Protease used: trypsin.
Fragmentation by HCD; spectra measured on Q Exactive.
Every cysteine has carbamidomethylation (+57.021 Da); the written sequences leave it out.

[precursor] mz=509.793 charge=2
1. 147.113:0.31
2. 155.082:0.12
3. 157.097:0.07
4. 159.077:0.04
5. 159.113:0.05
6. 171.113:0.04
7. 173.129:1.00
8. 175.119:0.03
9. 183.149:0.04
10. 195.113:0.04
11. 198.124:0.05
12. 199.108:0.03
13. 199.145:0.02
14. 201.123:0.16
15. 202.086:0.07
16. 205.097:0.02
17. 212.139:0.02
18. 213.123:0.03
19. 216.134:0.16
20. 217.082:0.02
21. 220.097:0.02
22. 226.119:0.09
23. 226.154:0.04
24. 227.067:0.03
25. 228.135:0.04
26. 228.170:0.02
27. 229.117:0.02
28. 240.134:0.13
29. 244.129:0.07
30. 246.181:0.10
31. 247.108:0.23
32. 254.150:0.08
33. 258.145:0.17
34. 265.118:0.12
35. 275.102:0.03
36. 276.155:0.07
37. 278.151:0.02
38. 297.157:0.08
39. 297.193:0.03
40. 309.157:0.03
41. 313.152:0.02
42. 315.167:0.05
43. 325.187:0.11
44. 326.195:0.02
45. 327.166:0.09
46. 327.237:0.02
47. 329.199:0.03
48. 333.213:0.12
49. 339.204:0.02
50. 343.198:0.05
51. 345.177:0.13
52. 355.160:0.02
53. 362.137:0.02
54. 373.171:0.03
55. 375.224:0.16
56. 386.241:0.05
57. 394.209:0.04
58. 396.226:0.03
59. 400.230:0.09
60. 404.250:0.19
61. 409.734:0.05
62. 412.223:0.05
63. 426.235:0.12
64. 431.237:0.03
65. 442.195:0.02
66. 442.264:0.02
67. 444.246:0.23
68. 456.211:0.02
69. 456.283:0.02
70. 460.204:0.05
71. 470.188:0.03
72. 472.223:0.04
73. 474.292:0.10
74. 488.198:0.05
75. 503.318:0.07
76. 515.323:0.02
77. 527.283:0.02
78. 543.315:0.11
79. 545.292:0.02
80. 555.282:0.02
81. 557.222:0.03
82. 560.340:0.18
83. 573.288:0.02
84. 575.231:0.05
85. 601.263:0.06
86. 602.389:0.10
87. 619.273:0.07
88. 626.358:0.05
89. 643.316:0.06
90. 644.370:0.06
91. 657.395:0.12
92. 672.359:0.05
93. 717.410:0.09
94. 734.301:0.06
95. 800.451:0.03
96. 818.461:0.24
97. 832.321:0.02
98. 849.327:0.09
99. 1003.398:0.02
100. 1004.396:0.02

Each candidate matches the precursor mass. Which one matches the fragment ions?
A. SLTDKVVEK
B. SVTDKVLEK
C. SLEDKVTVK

Answer: A

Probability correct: 0.99
Assigned peaks:
y1 147.11
y2 276.16
y3 375.22
y4 474.29
y5 602.39
y6 717.41
y7 818.46
y7^2+ 409.73
b2 201.12
b5 545.29
y2-18 258.15
y4-18 456.28
y7-18 800.45
b5-18 527.28
a2 173.13
internal TDK-18 327.17
internal KVV 327.24
internal DKV 343.20
internal TDK 345.18
internal DKVV 442.26
internal TDKV 444.25
Probably mixed in: EYSKEDDPGVASVK, charge 3, m/z 508.58; its peaks: y2 246.18, y3 333.21, y4 404.25, y5 503.32, y6 560.34, y7 657.40